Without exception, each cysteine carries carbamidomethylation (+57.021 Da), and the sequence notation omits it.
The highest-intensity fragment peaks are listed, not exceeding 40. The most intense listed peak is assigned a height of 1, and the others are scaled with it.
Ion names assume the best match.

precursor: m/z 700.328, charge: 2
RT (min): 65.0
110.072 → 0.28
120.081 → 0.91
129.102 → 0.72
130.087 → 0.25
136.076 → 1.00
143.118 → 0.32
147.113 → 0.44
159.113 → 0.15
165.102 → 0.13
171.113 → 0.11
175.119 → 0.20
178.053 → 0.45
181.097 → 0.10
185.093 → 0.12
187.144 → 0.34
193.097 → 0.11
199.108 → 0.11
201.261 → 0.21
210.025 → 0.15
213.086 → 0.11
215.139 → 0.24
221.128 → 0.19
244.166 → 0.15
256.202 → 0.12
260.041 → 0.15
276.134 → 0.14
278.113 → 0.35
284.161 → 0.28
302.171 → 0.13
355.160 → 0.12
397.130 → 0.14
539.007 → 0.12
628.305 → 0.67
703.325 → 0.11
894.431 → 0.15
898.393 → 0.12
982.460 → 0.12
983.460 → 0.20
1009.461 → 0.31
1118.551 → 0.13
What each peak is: 147.11 (y(1)+ +K), 894.43 (y(8)+), 1009.46 (y(9)+ +D), 278.11 (b(3)+ +GGY), 129.10 (y(1)-H2O+), 130.09 (y(1)-NH3+), 120.08 (imm F), 136.08 (imm Y)
ID: GGYIDSNGDFQVK, 0.90
Mods: none
Formula: C61H90N16O22
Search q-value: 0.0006
Neutral mass: 1398.641 Da
Residues whose order the peaks leave open: G1-Y3, S6-V12

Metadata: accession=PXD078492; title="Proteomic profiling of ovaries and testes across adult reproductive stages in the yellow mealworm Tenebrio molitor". In terms of species, the sample is from Tenebrio molitor. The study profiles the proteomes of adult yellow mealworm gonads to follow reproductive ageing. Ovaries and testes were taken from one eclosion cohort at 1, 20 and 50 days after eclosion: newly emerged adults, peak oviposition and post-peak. Sample details: material: ovary; time: 1 days post-eclosion. Enzyme: trypsin. MS2 spectra: HCD, acquired on Q Exactive HF.